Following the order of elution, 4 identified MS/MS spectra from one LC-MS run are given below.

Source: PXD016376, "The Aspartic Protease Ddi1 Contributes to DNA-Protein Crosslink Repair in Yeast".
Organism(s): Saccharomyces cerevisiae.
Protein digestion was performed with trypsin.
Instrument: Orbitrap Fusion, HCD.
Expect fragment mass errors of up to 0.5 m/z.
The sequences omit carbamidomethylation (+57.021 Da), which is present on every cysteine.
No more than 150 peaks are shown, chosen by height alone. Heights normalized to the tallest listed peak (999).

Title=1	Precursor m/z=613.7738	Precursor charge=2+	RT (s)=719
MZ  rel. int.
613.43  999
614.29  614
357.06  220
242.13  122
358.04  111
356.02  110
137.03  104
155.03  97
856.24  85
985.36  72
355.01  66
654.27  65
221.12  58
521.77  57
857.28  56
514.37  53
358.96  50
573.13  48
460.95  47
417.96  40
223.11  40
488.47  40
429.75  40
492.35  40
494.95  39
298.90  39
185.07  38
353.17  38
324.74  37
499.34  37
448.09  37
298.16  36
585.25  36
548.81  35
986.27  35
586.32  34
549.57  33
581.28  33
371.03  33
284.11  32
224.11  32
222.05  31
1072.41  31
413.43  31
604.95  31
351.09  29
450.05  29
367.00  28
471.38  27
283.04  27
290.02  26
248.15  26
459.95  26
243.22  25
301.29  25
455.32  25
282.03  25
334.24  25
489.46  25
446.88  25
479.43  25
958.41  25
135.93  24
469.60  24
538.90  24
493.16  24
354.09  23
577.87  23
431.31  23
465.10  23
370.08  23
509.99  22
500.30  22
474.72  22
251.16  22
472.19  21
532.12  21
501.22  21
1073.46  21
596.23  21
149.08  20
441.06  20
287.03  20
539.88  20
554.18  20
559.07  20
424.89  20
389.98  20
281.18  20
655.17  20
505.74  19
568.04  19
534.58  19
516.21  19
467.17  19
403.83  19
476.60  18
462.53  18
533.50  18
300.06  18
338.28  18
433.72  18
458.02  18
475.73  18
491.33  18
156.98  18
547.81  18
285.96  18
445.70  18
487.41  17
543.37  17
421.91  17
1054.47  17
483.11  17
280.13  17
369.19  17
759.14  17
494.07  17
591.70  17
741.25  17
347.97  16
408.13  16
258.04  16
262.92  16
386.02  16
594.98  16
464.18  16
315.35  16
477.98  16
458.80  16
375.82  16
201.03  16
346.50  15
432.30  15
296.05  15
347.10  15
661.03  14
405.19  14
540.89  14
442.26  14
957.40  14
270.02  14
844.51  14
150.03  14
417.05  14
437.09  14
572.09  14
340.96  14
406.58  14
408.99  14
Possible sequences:
  AR(+10)WDDSDESK(+8) (secure, 99%)
Backbone bonds with an ion: 5 of 9; Protein match: Vacuolar transporter chaperone complex subunit 2 (VTC2, P43585); Position in protein: 43-52
Ion assignments:
m/z 137.03: y(1)-H2O
m/z 155.03: y(1)
m/z 221.12: b(2)-NH3
m/z 242.13: y(2)
m/z 353.17: y(3)-H2O
m/z 573.13: y(5)
m/z 604.95: precursor-H2O²⁺
m/z 654.27: b(5)
m/z 655.17: b(5) iso1
m/z 741.25: b(6)
m/z 856.24: b(7)
m/z 857.28: b(7) iso1
m/z 985.36: b(8)
m/z 986.27: b(8) iso1
m/z 1054.47: b(9)-H2O
m/z 1072.41: b(9)
m/z 1073.46: b(9) iso1

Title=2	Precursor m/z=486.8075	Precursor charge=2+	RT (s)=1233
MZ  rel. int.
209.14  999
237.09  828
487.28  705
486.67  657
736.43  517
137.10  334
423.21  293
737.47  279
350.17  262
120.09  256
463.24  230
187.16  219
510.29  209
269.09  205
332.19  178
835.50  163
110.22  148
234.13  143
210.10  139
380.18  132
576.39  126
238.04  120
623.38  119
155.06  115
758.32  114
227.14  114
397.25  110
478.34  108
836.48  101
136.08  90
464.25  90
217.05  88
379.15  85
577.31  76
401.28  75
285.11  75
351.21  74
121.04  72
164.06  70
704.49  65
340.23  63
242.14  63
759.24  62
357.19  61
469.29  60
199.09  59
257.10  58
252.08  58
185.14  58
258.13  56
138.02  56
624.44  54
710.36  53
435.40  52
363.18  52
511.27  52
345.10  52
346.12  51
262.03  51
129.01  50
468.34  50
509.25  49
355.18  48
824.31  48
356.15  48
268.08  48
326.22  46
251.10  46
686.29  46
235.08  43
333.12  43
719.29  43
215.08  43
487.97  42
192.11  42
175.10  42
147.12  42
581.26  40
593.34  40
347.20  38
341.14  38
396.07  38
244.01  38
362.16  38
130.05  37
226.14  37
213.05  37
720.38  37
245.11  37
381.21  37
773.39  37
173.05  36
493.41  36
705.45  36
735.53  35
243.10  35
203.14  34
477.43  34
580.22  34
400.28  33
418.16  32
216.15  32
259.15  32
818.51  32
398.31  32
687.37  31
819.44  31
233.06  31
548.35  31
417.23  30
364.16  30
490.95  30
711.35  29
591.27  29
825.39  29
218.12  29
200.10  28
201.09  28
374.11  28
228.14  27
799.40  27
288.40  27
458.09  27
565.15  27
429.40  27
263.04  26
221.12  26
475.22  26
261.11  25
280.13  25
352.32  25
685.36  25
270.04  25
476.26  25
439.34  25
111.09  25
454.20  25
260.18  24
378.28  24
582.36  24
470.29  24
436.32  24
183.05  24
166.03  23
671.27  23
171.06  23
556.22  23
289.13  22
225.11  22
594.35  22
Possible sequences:
  HVIILQNK(+8) (secure, 99%)
Backbone bonds with an ion: 7 of 7; Protein match: Eukaryotic translation initiation factor 2 subunit gamma (GCD11, P32481); Position in protein: 243-250
Ion assignments:
m/z 137.10: y(1)-H2O
m/z 155.06: y(1)
m/z 209.14: a(2)
m/z 237.09: b(2)
m/z 269.09: y(2)
m/z 332.19: b(3)-H2O
m/z 350.17: b(3)
m/z 351.21: b(3) iso1
m/z 379.15: y(3)-H2O
m/z 380.18: y(3)-NH3
m/z 381.21: y(3)-NH3 iso1
m/z 397.25: y(3)
m/z 398.31: y(3) iso1
m/z 463.24: b(4)
m/z 464.25: b(4) iso1
m/z 510.29: y(4)
m/z 511.27: y(4) iso1
m/z 576.39: b(5)
m/z 623.38: y(5)
m/z 624.44: y(5) iso1
m/z 704.49: b(6)
m/z 705.45: b(6) iso1
m/z 736.43: y(6)
m/z 737.47: y(6) iso1
m/z 835.50: y(7)
m/z 836.48: y(7) iso1

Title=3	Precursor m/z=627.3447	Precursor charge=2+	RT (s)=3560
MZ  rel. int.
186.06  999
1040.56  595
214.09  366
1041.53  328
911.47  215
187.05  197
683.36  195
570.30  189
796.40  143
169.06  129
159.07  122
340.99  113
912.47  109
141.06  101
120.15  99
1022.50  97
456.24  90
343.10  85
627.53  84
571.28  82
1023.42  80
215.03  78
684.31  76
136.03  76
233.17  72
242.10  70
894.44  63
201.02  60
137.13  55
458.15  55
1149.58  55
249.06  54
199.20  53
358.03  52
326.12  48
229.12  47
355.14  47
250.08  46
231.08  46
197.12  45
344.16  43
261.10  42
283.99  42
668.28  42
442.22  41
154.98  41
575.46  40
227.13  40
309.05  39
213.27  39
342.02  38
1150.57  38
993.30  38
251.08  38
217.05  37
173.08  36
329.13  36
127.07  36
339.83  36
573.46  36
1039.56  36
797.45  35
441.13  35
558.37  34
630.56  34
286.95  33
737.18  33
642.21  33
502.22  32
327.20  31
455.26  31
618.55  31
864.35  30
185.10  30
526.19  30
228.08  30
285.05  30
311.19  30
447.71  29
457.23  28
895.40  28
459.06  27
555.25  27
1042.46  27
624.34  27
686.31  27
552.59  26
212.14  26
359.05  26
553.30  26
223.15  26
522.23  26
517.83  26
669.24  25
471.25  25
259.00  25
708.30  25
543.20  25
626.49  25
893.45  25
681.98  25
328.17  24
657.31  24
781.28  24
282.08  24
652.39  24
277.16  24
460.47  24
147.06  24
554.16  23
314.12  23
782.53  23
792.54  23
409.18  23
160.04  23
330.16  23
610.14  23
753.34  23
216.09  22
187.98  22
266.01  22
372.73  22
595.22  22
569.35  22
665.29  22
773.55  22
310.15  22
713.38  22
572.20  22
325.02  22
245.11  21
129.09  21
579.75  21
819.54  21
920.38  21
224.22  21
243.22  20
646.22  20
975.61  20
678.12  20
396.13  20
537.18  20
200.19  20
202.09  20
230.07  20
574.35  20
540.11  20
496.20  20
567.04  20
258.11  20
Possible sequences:
  NVEDLINTLSK(+8) (secure, 99%)
Backbone bonds with an ion: 8 of 10; Protein match: Nuclear migration protein NUM1 (NUM1, Q00402); Position in protein: 1825-1835
Ion assignments:
m/z 186.06: a(2)
m/z 197.12: b(2)-NH3
m/z 214.09: b(2)
m/z 242.10: y(2)
m/z 326.12: b(3)-NH3
m/z 343.10: b(3)
m/z 355.14: y(3)
m/z 441.13: b(4)-NH3
m/z 456.24: y(4)
m/z 457.23: y(4) iso1
m/z 458.15: b(4)
m/z 570.30: y(5)
m/z 571.28: b(5)
m/z 572.20: b(5) iso1
m/z 683.36: y(6)
m/z 796.40: y(7)
m/z 797.45: y(7) iso1
m/z 893.45: y(8)-H2O
m/z 894.44: y(8)-NH3
m/z 895.40: y(8)-NH3 iso1
m/z 911.47: y(8)
m/z 912.47: y(8) iso1
m/z 1022.50: y(9)-H2O
m/z 1040.56: y(9)
m/z 1041.53: y(9) iso1

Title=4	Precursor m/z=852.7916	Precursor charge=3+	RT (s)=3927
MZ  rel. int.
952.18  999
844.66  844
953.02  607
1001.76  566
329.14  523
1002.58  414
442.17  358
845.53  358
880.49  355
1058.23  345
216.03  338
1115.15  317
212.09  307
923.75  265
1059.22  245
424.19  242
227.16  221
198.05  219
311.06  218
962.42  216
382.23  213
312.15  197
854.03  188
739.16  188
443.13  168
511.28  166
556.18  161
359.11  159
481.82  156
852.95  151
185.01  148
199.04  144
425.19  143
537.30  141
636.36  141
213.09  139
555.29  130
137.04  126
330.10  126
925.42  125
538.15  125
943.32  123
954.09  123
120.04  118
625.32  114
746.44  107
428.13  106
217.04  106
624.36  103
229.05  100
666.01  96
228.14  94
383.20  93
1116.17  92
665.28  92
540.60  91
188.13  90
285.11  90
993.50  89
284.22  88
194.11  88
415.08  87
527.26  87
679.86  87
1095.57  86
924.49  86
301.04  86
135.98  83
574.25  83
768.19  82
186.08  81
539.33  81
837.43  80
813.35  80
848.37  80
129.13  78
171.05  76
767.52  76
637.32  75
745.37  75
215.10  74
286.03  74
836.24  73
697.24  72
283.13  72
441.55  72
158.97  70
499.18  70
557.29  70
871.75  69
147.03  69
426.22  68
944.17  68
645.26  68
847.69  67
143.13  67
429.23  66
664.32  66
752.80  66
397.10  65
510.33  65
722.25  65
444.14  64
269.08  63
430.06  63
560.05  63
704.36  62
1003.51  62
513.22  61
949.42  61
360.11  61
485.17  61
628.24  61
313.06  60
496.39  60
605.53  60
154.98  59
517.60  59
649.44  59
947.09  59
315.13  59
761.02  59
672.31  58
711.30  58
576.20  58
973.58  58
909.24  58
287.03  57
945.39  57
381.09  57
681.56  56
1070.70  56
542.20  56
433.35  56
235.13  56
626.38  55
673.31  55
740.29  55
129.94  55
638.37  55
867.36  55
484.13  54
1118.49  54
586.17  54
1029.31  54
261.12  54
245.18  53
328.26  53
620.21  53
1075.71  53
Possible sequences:
  NTILLVGSAPNFPHGIADDIEGLGK(+8) (secure, 99%)
Backbone bonds with an ion: 15 of 24; Protein match: Sphingosine-1-phosphate lyase (DPL1, Q05567); Position in protein: 306-330
Ion assignments:
m/z 120.04: imm(F)
m/z 137.04: y(1)-H2O
m/z 154.98: y(1)
m/z 188.13: a(2)
m/z 194.11: y(2)-H2O
m/z 198.05: b(2)-H2O
m/z 212.09: y(2)
m/z 216.03: b(2)
m/z 301.04: a(3)
m/z 329.14: b(3)
m/z 382.23: y(4)
m/z 424.19: b(4)-H2O
m/z 442.17: b(4)
m/z 511.28: y(5)
m/z 527.26: a(5)
m/z 537.30: b(5)-H2O
m/z 555.29: b(5)
m/z 624.36: y(6)
m/z 636.36: b(6)-H2O
m/z 665.28: y(13)²⁺
m/z 711.30: b(7)
m/z 844.66: y(16)²⁺
m/z 923.75: y(18)²⁺
m/z 925.42: y(9)
m/z 952.18: y(19)²⁺
m/z 1001.76: y(20)²⁺
m/z 1058.23: y(21)²⁺
m/z 1095.57: y(11)